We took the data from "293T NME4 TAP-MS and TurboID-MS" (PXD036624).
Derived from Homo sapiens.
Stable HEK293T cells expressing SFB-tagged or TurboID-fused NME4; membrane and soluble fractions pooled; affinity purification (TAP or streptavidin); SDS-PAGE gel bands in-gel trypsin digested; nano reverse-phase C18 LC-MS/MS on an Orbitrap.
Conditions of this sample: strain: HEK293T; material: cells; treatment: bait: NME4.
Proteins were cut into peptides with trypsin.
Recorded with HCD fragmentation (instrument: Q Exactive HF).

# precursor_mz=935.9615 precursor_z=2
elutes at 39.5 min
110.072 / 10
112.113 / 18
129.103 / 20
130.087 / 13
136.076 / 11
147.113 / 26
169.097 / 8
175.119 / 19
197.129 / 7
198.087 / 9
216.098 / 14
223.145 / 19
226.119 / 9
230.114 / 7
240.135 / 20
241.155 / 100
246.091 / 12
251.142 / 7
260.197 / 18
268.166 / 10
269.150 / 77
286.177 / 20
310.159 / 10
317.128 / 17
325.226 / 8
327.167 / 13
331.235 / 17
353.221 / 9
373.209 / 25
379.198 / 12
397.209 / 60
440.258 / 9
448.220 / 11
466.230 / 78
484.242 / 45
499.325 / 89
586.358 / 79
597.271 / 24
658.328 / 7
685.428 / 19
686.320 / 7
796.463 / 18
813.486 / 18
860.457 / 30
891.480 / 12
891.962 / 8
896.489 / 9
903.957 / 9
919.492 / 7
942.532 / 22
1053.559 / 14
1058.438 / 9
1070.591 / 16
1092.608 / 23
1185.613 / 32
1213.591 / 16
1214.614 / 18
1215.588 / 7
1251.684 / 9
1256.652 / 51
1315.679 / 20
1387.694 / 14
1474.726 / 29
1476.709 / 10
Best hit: (+26)-ELQSMADQEQVSPAAIK [strong]
PTMs: an acetaldehyde adduct on the N-terminus
Calculated mass: 1869.9142 Da
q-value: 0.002
Taxon: Homo sapiens
Neutral mass: 1869.908 Da
Peak assignments: 147.113 [y1], 260.197 [y2], 331.235 [y3], 499.325 [y5], 586.358 [y6], 685.428 [y7], 813.486 [y8], 942.532 [y9], 1070.591 [y10], 1185.613 [y11], 1256.652 [y12], 1387.694 [y13], 1474.726 [y14], 269.150 [b2], 397.209 [b3], 484.242 [b4], 686.320 [b6], 129.103 [y1-H2O], 130.087 [y1-NH3], 796.463 [y8-NH3], 1053.559 [y10-NH3], 251.142 [b2-H2O], 379.198 [b3-H2O], 466.230 [b4-H2O], 597.271 [b5-H2O], 241.155 [a2], 658.328 [a6], 169.097 [internal PA], 198.087 [internal QS-H2O], 216.098 [internal QS], 240.135 [internal PAA], 327.167 [internal SPAA], 353.221 [internal PAAI]